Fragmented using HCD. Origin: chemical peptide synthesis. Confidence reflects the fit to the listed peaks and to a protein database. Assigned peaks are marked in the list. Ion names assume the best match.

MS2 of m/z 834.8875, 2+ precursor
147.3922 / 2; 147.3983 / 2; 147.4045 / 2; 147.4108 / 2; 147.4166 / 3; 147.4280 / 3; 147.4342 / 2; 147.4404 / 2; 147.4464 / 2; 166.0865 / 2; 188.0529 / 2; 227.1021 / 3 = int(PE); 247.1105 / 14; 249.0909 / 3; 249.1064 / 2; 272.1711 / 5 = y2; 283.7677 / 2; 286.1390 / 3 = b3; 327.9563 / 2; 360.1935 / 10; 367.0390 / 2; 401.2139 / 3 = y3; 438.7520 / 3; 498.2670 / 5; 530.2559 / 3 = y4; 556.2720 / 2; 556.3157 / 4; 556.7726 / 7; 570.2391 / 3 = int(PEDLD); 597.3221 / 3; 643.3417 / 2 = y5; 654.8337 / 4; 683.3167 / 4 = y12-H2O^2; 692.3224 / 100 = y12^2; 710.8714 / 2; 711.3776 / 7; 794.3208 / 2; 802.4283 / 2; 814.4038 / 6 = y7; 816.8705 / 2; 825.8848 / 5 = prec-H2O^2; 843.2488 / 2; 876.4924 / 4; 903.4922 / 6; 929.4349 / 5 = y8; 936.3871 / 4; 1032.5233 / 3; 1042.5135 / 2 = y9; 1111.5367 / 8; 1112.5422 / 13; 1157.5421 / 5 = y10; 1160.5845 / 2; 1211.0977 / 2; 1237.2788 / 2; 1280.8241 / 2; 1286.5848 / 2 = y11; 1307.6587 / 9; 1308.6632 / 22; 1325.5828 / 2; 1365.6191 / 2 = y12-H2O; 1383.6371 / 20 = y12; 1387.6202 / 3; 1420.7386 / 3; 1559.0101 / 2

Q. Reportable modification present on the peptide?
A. No modification to report.

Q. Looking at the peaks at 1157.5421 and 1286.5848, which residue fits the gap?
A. A gap of 129.0427 fits glutamate (E), residue mass 129.0426.

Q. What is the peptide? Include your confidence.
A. DGIPEDLDGNLEEPR
Match confidence: 99%
Competing matches: none in contention

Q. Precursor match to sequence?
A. Calculated m/z 834.8892 implies an error of -2.0 ppm.

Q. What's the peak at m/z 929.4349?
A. m/z 929.4349 corresponds to y8, i.e. the last 8 residues (DGNLEEPR), charge 1+.

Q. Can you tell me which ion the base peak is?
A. m/z 692.3224 is identified as y12^2, representing the last 12 residues (PEDLDGNLEEPR), charge 2+.